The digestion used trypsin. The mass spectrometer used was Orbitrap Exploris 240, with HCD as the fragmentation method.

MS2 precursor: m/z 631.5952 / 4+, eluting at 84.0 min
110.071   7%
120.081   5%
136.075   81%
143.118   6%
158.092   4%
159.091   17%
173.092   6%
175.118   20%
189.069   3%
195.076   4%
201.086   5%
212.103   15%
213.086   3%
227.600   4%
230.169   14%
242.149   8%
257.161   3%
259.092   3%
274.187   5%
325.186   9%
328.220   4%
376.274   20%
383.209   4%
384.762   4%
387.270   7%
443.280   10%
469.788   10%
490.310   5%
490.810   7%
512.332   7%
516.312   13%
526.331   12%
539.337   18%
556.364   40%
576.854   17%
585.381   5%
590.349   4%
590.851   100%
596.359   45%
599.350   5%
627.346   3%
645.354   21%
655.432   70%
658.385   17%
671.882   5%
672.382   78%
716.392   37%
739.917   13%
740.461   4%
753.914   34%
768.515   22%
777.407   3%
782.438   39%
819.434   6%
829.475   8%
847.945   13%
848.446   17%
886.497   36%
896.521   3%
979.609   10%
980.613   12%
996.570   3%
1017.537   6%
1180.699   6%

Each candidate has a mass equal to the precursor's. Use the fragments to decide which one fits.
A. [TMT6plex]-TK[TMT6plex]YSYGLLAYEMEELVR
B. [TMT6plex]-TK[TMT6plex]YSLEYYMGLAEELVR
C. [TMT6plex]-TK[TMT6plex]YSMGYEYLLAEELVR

Choice B, [TMT6plex]-TK[TMT6plex]YSLEYYMGLAEELVR. The matched b and y ions number 6 for A, 17 for B and 9 for C.

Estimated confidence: confident, 99%
Assigned peaks:
immonium Y: 136.075
y1-NH3: 158.092
int. AE-CO: 173.092
y1: 175.118
int. MG: 189.069
int. AE: 201.086
cleaved tag: 230.169
int. GLA: 242.149
y2-NH3: 257.161
int. EE: 259.092
y2: 274.187
y3: 387.270
b4^2+: 469.788
y4: 516.312
b5^2+: 526.331
b6^2+: 590.851
y5: 645.354
b7^2+: 672.382
y6: 716.392
b8^2+: 753.914
b9^2+: 819.434
y7: 829.475
b10^2+: 847.945
b10^2+ iso1: 848.446
y8: 886.497
y9: 1017.537
b6: 1180.699
Likely interfering peptide: [TMT6plex]-AAALVLQTIWGYK[TMT6plex]/3 at m/z 631.38, with y1 376.274, b3 443.280, y2 539.337, b4 556.364, y3 596.359, b5 655.432, b6 768.515, y4 782.438, y6 996.570